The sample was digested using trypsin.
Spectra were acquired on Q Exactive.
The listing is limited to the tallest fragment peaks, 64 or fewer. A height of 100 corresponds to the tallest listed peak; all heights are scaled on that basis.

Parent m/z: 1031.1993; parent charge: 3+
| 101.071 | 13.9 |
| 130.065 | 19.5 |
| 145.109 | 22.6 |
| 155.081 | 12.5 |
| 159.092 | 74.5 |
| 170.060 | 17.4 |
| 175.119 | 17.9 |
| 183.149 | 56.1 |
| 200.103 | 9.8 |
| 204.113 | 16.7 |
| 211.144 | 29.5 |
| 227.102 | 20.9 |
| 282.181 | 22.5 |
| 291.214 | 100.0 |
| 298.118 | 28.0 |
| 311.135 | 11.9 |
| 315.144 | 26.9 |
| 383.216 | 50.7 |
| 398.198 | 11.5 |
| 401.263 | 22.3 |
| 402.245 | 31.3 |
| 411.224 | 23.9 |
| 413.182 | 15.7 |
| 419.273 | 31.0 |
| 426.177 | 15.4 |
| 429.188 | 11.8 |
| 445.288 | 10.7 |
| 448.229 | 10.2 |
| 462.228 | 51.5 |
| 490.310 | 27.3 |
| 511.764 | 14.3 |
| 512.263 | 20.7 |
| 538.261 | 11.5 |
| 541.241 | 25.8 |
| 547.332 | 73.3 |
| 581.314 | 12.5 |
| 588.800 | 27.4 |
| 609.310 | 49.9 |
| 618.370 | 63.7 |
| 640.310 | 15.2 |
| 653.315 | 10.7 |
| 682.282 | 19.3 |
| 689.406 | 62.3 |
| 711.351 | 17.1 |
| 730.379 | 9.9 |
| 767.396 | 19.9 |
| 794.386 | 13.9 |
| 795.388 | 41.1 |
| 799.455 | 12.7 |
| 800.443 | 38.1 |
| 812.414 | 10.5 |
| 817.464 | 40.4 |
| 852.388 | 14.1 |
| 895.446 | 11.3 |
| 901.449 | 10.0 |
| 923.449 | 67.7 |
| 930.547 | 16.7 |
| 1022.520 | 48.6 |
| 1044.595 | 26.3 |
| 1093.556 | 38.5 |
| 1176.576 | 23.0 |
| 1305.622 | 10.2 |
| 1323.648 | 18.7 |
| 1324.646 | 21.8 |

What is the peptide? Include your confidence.
#1 [+144.1021]-THPEWQVATEPIAEWQNIQAAGAQK[+144.1021] (prob. 0.99)

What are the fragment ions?
291.214 -> y1; 419.273 -> y2; 490.310 -> y3; 547.332 -> y4; 618.370 -> y5; 689.406 -> y6; 817.464 -> y7; 930.547 -> y8; 1044.595 -> y9; 383.216 -> b2; 609.310 -> b4; 795.388 -> b5; 398.198 -> b5²⁺; 923.449 -> b6; 462.228 -> b6²⁺; 1022.520 -> b7; 511.764 -> b7²⁺; 1093.556 -> b8; 1323.648 -> b10; 767.396 -> b12²⁺; 401.263 -> y2-H2O; 402.245 -> y2-NH3; 800.443 -> y7-NH3; 588.800 -> b9-H2O²⁺; 1305.622 -> b10-H2O; 653.315 -> b10-H2O²⁺; 581.314 -> a4; 183.149 -> internal PI-CO; 200.103 -> internal QA; 211.144 -> internal PI; 227.102 -> internal PE; 282.181 -> internal PIA; 315.144 -> internal WQ; 411.224 -> internal EPIA; 413.182 -> internal PEW; 429.188 -> internal WQN; 541.241 -> internal PEWQ; 640.310 -> internal PEWQV; 711.351 -> internal PEWQVA; 101.071 -> immonium Q; 159.092 -> immonium W; 145.109 -> whole tag; 1324.646 -> b10 M+1

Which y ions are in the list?
y1, y2, y3, y4, y5, y6, y7, y8 and y9.

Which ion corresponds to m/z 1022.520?
The ion b7 gives the peak at m/z 1022.520; it corresponds to the first 7 residues (THPEWQV), charge 1+.

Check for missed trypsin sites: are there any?
No site was missed.

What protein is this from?
Deoxyguanosine kinase, mitochondrial (Dguok, Q9QX60), residues 61 to 85.